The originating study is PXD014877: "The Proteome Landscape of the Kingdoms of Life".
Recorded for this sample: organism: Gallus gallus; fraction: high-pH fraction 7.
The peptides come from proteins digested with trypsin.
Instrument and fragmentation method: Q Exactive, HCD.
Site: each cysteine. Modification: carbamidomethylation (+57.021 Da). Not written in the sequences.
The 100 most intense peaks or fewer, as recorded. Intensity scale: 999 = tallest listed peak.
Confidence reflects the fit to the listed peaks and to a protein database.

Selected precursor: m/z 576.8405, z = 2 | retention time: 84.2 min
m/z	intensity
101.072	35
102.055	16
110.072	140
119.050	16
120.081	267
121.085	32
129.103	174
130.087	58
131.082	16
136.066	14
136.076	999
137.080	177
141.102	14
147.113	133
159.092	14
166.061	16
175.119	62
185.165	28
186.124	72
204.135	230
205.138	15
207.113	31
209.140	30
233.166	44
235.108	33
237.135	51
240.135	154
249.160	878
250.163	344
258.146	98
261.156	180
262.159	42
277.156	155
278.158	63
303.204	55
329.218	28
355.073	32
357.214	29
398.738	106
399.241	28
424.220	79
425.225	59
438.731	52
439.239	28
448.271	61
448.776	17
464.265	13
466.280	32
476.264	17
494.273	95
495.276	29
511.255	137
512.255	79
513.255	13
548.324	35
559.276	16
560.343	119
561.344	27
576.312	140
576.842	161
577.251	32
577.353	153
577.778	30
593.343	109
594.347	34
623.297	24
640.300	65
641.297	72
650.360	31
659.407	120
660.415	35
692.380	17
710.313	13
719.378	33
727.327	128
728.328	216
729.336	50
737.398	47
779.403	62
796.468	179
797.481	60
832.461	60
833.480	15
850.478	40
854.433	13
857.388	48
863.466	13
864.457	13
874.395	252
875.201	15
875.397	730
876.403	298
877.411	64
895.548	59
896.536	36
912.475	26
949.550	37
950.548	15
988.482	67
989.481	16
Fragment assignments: 110.072 imm. H | 129.103 y1-H2O | 130.087 y1-NH3 | 147.113 y1 | 186.124 y2-H2O | 204.135 y2 | 205.138 y2 M+1 | 240.135 b3-H2O | 258.146 b3 | 303.204 y3 | 329.218 a4 | 357.214 b4 | 398.738 y8²⁺ | 399.241 y8²⁺ M+1 | 448.271 y9²⁺ | 448.776 y9²⁺ M+1 | 466.280 a5 | 476.264 b5-H2O | 494.273 b5 | 495.276 b5 M+1 | 560.343 y6 | 561.344 y6 M+1 | 576.842 prec²⁺ | 593.343 b6 | 594.347 b6 M+1 | 650.360 b7 | 659.407 y7 | 660.415 y7 M+1 | 719.378 b8-H2O | 737.398 b8 | 796.468 y8 | 832.461 b9-H2O | 850.478 b9 | 949.550 b10 | 950.548 b10 M+1
Sequence: GSIVHVGSIVGK, almost certain
Modified residues: none
Chemical formula: C51H89N15O15
Backbone bonds with an ion: 9 of 11
Taxon: Gallus gallus
Measured neutral mass: 1151.666 Da
Order not shown by the fragments: G1-I3